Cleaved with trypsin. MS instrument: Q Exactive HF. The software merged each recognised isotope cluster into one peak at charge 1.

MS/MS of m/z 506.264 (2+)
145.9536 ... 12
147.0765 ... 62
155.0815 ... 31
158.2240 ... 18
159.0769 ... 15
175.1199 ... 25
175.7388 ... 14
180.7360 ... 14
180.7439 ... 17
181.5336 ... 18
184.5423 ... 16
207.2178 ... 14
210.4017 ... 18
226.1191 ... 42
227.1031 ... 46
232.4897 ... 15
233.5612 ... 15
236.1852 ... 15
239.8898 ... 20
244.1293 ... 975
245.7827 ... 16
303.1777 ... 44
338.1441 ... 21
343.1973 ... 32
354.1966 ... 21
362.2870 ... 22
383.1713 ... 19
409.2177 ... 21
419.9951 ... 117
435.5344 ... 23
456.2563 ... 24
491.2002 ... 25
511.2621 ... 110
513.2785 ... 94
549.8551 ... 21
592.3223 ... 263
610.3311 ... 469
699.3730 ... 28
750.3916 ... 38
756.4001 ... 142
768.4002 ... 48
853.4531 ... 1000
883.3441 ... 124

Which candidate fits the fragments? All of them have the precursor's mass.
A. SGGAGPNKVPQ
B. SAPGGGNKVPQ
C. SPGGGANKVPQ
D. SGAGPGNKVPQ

Option B.

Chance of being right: 0.99
Matched peaks: 147.0765 (y1), 244.1293 (y2), 343.1973 (y3), 699.3730 (y7), 756.4001 (y8), 853.4531 (y9), 159.0769 (b2), 768.4002 (b9), 226.1191 (y2-H2O), 227.1031 (y2-NH3), 750.3916 (b9-H2O), 155.0815 (int. PG), 511.2621 (int. PGGGNK)